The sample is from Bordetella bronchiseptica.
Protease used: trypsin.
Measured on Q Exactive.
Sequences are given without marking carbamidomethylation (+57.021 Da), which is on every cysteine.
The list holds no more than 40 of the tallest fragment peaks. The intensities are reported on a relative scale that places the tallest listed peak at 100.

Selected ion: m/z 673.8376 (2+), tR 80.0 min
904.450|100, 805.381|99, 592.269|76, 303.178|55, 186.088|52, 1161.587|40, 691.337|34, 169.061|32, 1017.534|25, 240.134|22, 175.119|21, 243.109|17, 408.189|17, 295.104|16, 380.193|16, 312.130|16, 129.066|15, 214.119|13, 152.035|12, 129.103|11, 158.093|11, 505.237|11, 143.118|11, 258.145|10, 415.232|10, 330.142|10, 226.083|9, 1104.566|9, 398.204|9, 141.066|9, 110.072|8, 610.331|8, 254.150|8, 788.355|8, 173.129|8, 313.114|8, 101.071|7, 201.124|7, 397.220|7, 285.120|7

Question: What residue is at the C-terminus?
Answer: Arginine (R).

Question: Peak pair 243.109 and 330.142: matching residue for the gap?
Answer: Peak-to-peak difference 87.033; matches serine (S), residue mass 87.032.

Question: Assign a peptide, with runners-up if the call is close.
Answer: GQGSIVNVSSDAGR, probability 99%

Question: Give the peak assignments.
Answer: [(101.071, "immonium Q"), (129.066, "internal AG"), (158.093, "a(2)"), (169.061, "b(2)-NH3"), (173.129, "internal SI-CO"), (175.119, "y(1)"), (186.088, "b(2)"), (201.124, "internal SI"), (214.119, "internal VN"), (226.083, "b(3)-NH3"), (240.134, "internal GSI-H2O"), (243.109, "b(3)"), (258.145, "internal GSI"), (303.178, "y(3)"), (312.130, "b(4)-H2O"), (313.114, "b(4)-NH3"), (330.142, "b(4)"), (505.237, "y(5)"), (592.269, "y(6)"), (691.337, "y(7)"), (788.355, "y(8)-NH3"), (805.381, "y(8)"), (904.450, "y(9)"), (1017.534, "y(10)"), (1104.566, "y(11)"), (1161.587, "y(12)")]

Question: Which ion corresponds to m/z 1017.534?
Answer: At m/z 1017.534: y(10), corresponding to the last 10 residues (IVNVSSDAGR), charge 1+.

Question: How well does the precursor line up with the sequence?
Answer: Against the calculated m/z of 673.8366, the error is +1.5 ppm.

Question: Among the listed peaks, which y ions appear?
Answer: y1, y3, y5, y6, y7, y8, y9, y10, y11 and y12.